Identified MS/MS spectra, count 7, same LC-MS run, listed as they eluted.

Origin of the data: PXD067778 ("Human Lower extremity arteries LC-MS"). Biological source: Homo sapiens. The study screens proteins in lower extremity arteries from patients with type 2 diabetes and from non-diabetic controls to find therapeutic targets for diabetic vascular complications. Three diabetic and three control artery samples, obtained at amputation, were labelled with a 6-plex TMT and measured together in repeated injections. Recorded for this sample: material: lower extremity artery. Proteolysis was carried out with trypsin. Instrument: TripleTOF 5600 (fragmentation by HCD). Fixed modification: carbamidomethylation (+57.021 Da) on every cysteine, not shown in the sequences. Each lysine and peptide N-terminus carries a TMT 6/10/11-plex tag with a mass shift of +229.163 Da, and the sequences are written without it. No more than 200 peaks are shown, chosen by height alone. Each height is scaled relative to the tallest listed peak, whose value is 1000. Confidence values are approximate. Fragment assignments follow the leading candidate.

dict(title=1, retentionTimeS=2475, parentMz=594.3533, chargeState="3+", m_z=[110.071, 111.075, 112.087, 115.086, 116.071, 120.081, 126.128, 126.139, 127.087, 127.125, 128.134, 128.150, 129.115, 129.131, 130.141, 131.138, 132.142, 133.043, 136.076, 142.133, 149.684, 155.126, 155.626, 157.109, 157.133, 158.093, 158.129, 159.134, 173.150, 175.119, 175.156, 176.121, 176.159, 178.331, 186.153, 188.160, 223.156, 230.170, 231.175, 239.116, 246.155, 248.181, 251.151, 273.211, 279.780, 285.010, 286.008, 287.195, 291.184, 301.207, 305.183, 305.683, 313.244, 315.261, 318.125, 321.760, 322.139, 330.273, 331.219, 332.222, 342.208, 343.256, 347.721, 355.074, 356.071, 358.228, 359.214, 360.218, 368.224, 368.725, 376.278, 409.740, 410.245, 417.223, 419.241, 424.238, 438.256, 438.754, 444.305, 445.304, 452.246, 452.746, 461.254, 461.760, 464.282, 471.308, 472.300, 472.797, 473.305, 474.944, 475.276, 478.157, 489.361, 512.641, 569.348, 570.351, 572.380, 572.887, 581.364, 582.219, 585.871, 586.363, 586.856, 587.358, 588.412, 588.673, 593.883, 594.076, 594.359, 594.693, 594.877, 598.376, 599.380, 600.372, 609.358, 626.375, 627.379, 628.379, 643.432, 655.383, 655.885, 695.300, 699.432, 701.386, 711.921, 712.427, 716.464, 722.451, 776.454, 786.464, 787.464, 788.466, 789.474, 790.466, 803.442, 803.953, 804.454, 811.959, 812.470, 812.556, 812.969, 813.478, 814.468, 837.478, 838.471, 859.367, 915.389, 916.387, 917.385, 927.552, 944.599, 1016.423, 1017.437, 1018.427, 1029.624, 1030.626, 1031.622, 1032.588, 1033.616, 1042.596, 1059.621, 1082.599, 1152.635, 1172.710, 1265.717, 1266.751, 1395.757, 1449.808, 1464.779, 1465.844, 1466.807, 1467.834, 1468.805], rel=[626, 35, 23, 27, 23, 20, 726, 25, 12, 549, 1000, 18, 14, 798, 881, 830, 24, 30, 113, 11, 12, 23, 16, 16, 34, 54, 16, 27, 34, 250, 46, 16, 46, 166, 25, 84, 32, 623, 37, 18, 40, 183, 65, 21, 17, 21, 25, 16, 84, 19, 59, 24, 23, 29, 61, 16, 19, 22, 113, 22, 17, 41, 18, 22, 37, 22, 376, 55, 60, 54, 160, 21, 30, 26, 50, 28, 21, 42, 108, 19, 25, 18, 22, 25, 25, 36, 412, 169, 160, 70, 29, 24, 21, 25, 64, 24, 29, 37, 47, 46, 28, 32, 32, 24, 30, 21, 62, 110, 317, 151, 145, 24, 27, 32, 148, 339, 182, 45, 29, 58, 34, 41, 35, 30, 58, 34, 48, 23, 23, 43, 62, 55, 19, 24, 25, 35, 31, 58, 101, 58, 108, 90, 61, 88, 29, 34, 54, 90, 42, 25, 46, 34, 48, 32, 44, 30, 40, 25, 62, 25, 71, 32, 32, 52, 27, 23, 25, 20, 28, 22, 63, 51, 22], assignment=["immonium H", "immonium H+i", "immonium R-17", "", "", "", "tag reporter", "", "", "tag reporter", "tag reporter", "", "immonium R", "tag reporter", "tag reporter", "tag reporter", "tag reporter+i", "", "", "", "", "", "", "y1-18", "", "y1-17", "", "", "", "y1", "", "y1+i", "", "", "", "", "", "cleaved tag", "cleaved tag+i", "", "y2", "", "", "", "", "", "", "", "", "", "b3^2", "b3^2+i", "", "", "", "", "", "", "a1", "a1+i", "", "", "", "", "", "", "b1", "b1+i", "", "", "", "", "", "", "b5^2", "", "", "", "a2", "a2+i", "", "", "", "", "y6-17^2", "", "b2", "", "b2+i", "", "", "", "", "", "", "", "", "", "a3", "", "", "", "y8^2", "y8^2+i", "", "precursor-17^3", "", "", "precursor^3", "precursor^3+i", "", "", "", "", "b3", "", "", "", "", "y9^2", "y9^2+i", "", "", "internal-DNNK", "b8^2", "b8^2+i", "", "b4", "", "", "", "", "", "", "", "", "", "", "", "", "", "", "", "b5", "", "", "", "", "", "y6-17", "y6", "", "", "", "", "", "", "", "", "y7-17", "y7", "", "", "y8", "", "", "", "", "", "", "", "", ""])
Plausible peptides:
- ELHLDNNKLAR: 99%
Modifications: only the fixed ones; Protein's organism: Homo sapiens
Further peaks fit a co-eluting peptide: ELPGHTGYLSCCR (3+, m/z 593.62): y4 at 582.219, b4 at 626.375, y5 at 695.300, y7 at 915.389

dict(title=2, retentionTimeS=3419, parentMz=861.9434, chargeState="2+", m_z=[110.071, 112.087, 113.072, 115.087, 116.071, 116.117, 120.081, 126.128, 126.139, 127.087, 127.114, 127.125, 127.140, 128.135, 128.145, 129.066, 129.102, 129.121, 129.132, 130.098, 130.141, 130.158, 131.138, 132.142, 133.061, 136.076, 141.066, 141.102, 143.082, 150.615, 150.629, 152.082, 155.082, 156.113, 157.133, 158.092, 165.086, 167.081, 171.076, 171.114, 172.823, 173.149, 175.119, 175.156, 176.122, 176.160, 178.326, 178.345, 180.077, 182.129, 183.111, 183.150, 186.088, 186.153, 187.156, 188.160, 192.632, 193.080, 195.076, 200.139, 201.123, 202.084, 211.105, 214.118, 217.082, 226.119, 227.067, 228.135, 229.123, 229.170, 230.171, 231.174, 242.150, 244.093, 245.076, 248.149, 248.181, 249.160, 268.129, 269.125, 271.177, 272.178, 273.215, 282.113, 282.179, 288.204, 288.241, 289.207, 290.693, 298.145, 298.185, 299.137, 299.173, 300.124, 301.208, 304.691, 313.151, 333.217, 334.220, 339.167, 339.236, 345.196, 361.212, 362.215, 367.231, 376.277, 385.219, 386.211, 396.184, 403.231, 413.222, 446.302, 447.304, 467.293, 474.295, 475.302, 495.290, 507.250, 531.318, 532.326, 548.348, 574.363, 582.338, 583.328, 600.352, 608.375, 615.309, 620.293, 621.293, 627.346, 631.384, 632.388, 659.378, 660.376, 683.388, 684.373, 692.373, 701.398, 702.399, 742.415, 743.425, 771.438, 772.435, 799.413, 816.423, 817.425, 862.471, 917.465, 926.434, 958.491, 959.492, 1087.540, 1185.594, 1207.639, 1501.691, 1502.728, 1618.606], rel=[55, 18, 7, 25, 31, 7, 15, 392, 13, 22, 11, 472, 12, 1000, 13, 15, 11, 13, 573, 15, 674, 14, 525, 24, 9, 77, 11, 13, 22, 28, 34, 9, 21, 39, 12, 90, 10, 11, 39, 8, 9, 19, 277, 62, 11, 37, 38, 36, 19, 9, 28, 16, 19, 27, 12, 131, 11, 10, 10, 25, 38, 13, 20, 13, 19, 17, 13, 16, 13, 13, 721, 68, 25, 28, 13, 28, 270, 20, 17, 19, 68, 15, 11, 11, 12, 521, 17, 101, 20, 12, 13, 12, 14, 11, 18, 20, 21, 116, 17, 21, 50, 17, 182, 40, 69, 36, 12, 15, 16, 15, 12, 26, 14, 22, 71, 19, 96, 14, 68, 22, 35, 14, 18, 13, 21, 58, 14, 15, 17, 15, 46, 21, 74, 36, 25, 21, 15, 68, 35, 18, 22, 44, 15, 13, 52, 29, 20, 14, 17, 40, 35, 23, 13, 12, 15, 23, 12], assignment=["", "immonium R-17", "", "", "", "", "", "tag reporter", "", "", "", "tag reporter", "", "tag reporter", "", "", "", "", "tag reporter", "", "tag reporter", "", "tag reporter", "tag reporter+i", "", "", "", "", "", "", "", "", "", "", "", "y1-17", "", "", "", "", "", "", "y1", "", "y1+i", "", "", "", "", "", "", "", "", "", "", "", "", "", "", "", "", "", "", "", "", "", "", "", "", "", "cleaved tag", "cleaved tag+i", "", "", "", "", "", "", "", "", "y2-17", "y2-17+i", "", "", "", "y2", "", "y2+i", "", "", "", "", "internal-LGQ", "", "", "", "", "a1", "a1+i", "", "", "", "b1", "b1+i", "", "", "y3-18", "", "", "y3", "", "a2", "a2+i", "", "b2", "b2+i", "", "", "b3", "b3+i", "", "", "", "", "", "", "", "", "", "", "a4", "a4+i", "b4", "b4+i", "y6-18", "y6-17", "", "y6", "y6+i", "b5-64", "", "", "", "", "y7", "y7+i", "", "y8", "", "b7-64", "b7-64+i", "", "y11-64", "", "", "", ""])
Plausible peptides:
- MLGQM[+15.9949]TDQVADLR: 99%
Modifications: oxidation on M5; Protein's organism: Homo sapiens

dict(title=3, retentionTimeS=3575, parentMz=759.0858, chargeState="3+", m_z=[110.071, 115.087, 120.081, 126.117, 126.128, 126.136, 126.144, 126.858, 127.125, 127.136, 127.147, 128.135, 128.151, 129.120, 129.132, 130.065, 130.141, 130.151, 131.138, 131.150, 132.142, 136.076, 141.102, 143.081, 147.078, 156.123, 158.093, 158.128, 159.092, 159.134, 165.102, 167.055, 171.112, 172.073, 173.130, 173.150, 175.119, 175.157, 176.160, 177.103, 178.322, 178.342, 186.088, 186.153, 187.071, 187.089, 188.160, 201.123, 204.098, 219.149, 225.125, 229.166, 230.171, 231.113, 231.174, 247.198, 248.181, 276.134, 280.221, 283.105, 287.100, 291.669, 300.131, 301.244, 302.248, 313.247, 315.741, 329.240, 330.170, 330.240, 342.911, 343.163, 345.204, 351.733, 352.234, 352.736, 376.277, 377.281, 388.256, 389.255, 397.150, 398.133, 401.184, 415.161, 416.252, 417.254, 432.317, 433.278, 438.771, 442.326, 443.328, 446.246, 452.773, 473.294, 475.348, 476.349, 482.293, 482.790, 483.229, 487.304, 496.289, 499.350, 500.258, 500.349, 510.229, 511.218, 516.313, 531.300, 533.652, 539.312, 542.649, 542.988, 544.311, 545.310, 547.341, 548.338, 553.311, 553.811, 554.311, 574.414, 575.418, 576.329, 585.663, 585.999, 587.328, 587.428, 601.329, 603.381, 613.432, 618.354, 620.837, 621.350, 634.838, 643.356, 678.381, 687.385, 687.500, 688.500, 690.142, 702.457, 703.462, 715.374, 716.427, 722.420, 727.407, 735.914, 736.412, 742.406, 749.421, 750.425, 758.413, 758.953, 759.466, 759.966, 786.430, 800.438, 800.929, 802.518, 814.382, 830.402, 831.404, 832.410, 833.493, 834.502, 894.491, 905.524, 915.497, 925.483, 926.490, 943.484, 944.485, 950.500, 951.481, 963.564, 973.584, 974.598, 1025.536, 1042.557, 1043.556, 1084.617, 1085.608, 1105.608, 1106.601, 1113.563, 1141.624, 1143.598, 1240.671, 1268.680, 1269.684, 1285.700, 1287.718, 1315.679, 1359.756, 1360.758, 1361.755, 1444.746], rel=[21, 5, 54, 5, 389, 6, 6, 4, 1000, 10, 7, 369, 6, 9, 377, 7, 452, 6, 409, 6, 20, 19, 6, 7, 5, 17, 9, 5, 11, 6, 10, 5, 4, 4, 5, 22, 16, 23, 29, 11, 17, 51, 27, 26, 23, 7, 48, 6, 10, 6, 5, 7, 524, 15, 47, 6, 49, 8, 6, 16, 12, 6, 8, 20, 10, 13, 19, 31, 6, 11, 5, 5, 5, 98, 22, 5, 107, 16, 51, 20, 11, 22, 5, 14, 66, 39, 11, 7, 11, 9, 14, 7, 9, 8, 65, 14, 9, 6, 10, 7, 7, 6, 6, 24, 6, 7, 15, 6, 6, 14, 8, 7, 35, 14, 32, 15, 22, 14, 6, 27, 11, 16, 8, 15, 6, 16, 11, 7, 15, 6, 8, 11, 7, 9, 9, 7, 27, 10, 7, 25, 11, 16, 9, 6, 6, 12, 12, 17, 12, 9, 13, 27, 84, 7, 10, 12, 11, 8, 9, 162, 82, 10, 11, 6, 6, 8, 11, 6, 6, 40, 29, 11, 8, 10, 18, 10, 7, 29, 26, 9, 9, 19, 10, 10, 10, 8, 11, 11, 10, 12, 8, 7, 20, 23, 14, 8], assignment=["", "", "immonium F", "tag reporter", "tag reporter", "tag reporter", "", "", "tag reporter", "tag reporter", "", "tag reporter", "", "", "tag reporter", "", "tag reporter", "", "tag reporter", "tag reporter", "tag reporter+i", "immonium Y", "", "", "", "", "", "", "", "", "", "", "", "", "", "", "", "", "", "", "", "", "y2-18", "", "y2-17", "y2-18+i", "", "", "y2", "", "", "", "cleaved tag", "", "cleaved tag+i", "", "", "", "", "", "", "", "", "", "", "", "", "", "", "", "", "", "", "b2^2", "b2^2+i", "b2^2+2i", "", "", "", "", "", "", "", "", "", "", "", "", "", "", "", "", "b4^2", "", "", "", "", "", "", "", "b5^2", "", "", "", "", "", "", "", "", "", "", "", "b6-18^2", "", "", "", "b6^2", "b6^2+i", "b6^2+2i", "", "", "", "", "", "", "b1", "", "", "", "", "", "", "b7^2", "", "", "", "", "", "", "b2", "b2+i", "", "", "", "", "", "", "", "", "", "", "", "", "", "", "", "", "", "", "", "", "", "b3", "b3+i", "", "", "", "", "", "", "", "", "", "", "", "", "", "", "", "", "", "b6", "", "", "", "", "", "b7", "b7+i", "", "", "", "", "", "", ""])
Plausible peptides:
- KDMASNYKELGFQG: 90%
Modifications: only the fixed ones; Protein's organism: Homo sapiens
Further peaks fit a co-eluting peptide: WQGNDIVVK (2+, m/z 758.95): y1 at 376.277, y2 at 475.348, y3 at 574.414, b3 at 601.329, y4 at 687.500, b4 at 715.374, b5 at 830.402, b6 at 943.484, b7 at 1042.557, b8 at 1141.624

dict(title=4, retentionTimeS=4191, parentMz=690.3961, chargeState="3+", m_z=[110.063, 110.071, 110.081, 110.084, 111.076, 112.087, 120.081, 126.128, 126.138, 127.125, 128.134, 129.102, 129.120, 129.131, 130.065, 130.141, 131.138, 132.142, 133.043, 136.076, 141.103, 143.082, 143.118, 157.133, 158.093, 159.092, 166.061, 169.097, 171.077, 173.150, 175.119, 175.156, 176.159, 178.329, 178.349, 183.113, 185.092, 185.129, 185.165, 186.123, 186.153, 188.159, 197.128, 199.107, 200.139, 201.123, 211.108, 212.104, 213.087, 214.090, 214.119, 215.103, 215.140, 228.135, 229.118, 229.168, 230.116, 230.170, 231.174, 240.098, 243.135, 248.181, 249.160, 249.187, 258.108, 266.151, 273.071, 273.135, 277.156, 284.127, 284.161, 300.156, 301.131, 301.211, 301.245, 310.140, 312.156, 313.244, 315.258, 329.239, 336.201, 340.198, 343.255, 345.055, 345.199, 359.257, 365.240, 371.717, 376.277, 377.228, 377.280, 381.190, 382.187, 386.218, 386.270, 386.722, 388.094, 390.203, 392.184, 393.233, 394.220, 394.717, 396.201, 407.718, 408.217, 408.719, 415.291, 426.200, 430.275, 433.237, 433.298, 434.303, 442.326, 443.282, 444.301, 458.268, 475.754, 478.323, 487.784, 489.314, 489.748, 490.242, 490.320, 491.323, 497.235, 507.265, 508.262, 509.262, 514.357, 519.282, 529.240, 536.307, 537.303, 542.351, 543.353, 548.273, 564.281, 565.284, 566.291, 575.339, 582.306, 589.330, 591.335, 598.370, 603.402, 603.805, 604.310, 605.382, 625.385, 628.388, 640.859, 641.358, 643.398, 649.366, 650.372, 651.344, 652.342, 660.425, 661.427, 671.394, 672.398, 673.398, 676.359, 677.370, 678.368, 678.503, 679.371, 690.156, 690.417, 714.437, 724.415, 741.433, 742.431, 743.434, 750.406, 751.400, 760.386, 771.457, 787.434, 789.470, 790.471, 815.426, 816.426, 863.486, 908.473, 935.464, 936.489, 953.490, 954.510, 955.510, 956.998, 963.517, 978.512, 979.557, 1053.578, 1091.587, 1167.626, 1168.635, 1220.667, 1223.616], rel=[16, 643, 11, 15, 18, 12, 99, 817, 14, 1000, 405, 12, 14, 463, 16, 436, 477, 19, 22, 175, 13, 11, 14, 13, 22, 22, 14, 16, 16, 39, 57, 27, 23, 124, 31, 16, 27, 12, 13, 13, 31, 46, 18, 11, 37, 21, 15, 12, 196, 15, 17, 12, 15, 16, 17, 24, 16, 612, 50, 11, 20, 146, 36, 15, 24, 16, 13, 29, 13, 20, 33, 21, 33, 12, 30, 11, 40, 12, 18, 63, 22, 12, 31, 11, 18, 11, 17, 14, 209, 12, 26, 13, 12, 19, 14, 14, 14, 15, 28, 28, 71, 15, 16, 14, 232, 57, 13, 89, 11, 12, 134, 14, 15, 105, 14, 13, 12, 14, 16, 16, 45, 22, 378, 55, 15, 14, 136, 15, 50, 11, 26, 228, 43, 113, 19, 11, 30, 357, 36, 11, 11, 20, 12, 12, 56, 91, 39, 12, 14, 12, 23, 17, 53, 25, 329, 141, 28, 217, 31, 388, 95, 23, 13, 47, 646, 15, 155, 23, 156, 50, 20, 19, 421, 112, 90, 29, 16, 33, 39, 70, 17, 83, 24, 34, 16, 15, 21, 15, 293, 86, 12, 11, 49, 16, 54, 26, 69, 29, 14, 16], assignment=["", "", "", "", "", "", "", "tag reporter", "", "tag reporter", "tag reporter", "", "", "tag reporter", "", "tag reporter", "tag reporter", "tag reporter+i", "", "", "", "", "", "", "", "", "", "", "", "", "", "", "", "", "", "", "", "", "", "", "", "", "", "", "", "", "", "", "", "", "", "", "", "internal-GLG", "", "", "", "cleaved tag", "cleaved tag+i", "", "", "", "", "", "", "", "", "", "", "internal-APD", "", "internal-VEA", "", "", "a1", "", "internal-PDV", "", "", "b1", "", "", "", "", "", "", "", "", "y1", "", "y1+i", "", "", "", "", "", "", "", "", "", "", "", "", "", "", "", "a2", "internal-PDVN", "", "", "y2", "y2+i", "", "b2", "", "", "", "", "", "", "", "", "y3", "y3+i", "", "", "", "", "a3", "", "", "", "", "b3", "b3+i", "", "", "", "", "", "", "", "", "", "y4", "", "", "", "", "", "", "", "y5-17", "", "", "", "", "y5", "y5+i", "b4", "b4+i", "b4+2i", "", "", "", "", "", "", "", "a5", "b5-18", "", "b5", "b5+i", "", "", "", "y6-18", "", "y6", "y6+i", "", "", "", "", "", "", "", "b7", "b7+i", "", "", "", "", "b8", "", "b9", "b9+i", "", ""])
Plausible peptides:
- VNVEAPDVNLEGLGGK: 99%
Modifications: only the fixed ones; Protein's organism: Homo sapiens

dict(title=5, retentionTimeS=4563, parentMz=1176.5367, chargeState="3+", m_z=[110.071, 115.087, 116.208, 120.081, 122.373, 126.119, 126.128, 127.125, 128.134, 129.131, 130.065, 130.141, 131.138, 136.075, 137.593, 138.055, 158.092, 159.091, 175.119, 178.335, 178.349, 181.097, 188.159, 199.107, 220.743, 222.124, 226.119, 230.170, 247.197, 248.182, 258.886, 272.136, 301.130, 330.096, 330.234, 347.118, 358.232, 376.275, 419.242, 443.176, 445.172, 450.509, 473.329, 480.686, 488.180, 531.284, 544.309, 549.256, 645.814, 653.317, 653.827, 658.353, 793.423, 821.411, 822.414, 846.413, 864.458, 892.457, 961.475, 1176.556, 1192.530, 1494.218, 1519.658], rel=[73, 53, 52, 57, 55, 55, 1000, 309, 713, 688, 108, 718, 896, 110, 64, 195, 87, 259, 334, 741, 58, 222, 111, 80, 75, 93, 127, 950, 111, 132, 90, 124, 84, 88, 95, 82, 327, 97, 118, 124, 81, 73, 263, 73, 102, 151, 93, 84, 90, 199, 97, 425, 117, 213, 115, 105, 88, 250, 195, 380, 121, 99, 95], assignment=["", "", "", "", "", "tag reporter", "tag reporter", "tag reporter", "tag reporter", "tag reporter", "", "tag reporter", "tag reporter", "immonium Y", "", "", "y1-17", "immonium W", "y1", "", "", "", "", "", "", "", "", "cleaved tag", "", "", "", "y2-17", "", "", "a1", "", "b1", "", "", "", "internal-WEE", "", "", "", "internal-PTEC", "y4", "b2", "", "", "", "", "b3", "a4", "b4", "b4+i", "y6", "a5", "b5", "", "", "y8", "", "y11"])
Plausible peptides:
- QWNYACM[+15.9949]PTPQSLGEPTECWWEEINR: 90%
Modifications: oxidation on M7; Protein's organism: Homo sapiens

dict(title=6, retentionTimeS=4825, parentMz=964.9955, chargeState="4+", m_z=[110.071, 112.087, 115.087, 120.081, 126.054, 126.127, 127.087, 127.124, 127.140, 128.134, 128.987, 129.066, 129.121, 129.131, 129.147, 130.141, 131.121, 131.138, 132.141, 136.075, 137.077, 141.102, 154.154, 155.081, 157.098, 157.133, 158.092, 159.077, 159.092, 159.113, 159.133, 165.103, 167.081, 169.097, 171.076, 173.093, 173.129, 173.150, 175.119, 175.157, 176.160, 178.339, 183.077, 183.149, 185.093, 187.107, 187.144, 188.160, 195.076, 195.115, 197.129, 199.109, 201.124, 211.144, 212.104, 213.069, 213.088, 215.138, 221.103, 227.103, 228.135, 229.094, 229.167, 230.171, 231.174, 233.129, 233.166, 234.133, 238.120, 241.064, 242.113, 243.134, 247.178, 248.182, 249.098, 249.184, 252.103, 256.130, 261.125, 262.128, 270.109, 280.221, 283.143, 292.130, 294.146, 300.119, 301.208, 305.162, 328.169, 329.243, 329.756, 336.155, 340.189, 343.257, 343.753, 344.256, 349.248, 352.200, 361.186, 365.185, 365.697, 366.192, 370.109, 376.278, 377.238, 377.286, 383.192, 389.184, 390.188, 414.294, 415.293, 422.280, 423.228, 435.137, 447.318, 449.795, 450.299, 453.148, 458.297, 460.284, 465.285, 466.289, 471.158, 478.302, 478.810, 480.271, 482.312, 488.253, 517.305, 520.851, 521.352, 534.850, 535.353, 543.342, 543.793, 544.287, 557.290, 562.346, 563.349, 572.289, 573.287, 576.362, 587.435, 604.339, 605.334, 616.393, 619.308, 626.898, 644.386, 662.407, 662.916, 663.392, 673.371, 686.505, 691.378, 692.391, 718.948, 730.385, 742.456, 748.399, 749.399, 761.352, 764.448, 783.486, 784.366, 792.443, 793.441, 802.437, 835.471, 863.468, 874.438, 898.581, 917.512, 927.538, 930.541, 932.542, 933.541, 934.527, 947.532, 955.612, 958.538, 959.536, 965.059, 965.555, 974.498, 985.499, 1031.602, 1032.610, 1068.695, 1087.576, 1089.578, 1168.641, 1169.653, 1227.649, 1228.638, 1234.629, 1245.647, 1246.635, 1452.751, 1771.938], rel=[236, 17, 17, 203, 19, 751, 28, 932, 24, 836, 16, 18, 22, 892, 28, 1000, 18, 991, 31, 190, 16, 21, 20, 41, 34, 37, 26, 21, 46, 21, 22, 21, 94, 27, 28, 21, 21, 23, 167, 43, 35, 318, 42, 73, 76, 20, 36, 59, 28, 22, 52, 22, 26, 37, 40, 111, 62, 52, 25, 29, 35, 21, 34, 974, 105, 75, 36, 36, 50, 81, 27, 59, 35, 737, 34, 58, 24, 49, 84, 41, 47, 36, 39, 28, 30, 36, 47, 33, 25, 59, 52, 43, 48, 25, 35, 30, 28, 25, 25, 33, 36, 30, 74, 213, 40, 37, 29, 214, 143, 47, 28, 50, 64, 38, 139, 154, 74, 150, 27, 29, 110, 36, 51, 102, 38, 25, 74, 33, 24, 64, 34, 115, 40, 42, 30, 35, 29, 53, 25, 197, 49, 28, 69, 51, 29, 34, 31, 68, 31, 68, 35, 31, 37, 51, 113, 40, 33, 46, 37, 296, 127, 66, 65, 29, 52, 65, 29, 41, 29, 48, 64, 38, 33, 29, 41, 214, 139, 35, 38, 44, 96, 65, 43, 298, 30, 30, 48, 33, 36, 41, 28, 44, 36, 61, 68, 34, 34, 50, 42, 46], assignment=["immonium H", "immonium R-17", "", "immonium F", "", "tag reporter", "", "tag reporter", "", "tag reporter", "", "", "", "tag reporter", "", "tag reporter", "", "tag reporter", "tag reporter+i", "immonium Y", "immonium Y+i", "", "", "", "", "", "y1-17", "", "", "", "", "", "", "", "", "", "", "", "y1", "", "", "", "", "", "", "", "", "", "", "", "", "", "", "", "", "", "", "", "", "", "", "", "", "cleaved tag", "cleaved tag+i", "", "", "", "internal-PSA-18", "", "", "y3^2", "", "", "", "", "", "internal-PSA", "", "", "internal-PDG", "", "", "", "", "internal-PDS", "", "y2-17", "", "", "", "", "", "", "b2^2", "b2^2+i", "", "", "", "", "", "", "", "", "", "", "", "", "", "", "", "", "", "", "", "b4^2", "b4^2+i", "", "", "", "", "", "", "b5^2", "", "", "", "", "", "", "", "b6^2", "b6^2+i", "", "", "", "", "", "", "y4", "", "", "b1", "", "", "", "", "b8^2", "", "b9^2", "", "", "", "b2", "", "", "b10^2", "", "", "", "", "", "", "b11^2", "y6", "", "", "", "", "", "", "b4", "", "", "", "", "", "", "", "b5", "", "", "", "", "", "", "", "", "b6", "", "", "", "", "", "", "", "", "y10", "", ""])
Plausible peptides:
- KVPDGLPSALEQLYM[+15.9949]EHNNVYTVPDSYFR: 90%
Modifications: oxidation on M15; Protein's organism: Homo sapiens

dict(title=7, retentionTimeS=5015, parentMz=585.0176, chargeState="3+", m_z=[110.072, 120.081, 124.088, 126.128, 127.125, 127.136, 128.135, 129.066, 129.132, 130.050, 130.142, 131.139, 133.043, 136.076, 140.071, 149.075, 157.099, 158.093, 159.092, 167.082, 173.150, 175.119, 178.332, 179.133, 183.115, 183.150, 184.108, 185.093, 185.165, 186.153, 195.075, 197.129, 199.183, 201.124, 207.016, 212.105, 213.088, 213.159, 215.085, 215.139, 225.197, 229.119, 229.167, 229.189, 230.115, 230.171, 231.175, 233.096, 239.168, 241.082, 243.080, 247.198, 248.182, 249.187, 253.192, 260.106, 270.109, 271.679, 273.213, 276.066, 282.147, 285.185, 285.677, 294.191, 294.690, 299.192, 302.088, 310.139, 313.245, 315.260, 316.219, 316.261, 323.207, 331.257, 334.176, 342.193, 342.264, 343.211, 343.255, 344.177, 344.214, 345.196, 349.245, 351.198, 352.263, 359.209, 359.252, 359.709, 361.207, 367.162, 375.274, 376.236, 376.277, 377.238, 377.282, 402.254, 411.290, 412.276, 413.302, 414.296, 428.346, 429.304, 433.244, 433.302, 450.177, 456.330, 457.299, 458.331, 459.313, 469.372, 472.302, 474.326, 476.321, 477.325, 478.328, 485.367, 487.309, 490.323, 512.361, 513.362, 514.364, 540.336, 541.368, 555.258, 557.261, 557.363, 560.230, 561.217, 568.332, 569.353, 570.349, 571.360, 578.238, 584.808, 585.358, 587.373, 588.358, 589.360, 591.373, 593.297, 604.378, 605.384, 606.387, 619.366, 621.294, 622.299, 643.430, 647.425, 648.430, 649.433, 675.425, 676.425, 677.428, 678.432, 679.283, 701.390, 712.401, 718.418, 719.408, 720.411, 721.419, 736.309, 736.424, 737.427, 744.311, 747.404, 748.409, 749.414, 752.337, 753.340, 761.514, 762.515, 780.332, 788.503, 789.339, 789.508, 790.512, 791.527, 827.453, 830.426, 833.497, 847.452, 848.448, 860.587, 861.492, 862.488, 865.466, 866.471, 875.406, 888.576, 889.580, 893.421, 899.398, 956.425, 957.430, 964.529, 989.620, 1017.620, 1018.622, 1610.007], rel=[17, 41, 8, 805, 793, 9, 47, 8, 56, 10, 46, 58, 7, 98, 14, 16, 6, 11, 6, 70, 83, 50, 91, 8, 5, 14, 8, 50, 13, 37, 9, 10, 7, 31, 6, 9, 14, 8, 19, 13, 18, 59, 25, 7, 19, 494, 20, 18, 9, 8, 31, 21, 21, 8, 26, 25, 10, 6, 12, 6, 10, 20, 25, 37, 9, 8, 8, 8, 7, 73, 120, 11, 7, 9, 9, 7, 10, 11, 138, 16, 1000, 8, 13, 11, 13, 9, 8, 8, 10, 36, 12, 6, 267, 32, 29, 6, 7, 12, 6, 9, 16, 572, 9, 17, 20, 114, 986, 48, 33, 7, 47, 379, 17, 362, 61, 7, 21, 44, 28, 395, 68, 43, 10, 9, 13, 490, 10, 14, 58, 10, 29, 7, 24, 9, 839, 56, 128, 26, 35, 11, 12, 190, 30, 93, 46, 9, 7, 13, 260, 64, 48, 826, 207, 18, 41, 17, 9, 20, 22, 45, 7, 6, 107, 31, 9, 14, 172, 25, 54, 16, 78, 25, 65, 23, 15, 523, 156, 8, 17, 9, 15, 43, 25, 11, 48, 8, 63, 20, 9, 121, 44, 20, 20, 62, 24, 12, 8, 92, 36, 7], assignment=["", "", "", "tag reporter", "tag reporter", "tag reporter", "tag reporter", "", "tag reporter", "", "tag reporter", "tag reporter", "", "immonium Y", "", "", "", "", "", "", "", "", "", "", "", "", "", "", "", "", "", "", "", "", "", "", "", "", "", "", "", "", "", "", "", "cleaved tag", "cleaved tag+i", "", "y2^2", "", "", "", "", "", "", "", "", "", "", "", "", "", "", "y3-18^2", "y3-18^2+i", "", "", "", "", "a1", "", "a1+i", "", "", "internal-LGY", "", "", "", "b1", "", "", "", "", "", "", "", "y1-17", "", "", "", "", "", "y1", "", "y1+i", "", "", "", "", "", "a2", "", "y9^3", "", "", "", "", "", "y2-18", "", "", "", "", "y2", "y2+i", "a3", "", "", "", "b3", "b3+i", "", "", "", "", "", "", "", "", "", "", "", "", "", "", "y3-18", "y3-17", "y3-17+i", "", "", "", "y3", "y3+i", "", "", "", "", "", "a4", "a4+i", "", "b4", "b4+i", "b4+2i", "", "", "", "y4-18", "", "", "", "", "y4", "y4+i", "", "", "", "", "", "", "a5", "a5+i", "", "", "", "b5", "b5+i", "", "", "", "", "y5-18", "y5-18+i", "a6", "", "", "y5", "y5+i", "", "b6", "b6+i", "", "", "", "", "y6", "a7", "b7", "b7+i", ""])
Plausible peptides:
- ILGYIVEMQTK: 99%
Modifications: only the fixed ones; Protein's organism: Homo sapiens